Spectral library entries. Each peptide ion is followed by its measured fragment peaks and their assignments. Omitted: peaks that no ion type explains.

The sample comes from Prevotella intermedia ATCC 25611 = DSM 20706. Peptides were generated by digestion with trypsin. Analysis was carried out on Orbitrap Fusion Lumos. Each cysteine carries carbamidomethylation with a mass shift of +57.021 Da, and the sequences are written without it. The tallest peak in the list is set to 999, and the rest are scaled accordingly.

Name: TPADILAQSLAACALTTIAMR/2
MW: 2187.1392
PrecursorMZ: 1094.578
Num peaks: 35
169.098 90 internal-PA
171.113 186 a2
175.119 225 y1
199.107 185 b2
201.123 96 internal-SL
252.135 107 b3-H2O
270.145 141 b3
284.124 732 internal-PAD
306.159 88 y2
377.197 189 y3
385.172 999 b4
397.208 511 internal-PADI
470.261 321 a5
480.246 308 b5-H2O
498.256 425 b5
510.291 165 internal-PADIL
581.330 133 internal-PADILA
583.348 184 a6
591.329 123 y5
593.327 102 b6-H2O
611.341 174 b6
682.375 99 b7
692.377 137 y6
792.424 136 b8-H2O
1036.527 398 y9
1107.564 697 y10
1178.602 845 y11
1291.689 531 y12
1378.717 871 y13
1488.768 95 y14-H2O
1489.755 215 y14-NH3
1506.777 470 y14
1507.778 486 y14 isotope
1577.812 857 y15
1690.900 567 y16
How sure: confident

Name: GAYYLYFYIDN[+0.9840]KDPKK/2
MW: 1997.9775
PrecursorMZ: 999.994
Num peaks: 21
120.081 227 imm(F)
129.102 549 y1-H2O
130.086 157 y1-NH3
136.076 999 imm(Y)
147.113 300 y1
275.208 149 y2
292.130 742 b3
372.261 711 y3
427.199 199 a4
440.216 153 internal-YYL
455.194 278 b4
540.281 158 a5
568.277 201 b5
615.383 183 y5
730.409 161 y6
845.437 189 y7
958.521 187 y8
1121.587 271 y9
1268.654 496 y10
1431.715 381 y11
1544.793 168 y12
How sure: confident